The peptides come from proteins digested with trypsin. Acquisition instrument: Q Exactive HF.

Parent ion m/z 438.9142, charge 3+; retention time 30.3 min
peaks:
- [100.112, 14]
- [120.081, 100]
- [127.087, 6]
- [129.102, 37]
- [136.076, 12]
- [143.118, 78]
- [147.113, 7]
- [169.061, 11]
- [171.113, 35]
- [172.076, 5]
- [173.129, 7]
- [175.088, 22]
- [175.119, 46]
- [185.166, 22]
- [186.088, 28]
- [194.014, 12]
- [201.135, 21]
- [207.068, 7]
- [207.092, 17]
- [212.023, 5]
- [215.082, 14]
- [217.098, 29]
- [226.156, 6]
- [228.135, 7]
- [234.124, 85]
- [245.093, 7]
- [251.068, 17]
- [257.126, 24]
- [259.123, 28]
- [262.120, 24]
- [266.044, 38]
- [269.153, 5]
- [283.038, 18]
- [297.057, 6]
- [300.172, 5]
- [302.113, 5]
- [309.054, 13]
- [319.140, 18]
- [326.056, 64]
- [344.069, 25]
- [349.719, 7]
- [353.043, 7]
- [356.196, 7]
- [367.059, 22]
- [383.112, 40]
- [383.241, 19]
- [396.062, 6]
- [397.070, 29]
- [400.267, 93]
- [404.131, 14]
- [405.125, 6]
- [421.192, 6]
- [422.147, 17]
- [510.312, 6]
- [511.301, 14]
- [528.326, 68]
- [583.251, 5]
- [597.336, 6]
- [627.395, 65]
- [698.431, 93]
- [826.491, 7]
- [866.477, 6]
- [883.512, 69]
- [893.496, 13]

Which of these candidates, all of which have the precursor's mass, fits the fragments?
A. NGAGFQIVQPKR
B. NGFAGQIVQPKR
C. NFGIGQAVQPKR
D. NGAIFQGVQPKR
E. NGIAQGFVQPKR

C

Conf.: 0.99
What each peak is: Imm-F 120.081 | y(3) 400.267 | y(6) 698.431 | a(2) 234.124 | int. GI-CO 143.118 | y(8) 883.512 | y(4) 528.326 | y(5) 627.395 | y(1) 175.119 | int. GI 171.113 | int. GQ 186.088 | b(2) 262.120 | int. GQA 257.126 | y(3)-NH3 383.241 | b(3) 319.140 | y(4)-NH3 511.301 | y(7) 826.491 | int. VQ 228.135 | y(6)^2 349.719 | b(2)-NH3 245.093 | int. GIGQ 356.196 | y(8)-NH3 866.477 | int. PK 226.156 | y(4)-H2O 510.312 | b(3)-NH3 302.113